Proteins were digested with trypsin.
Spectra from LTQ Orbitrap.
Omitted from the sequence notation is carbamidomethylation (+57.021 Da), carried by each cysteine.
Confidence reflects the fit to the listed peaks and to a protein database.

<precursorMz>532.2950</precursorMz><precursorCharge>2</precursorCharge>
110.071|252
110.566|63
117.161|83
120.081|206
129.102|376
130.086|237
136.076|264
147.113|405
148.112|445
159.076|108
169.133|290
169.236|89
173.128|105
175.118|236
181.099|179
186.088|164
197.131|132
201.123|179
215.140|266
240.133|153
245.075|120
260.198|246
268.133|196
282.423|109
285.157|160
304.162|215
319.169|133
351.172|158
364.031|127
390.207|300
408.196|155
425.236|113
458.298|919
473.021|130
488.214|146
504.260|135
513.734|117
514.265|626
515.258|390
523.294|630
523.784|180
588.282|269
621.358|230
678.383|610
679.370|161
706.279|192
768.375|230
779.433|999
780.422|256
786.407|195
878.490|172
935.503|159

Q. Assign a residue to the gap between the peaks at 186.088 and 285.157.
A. That is a gap of 99.069, so it matches valine (V) (residue mass 99.068).

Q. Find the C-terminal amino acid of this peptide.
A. Lysine, i.e. K.

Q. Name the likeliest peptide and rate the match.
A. QGVTGYPTLK (99%)

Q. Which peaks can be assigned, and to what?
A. 129.102 = y1-H2O, 130.086 = y1-NH3, 136.076 = Y immonium, 147.113 = y1, 159.076 = int. TG, 173.128 = int. VT-CO, 186.088 = b2, 201.123 = int. VT, 215.140 = int. TL, 260.198 = y2, 268.133 = b3-NH3, 285.157 = b3, 458.298 = y4, 523.294 = p-H2O 2+, 523.784 = p-NH3 2+, 588.282 = b6-H2O, 621.358 = y5, 678.383 = y6, 779.433 = y7, 878.490 = y8

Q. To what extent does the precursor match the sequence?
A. Error +4.2 ppm vs. calculated m/z 532.2928.

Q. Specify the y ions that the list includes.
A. y1, y2, y4, y5, y6, y7 and y8.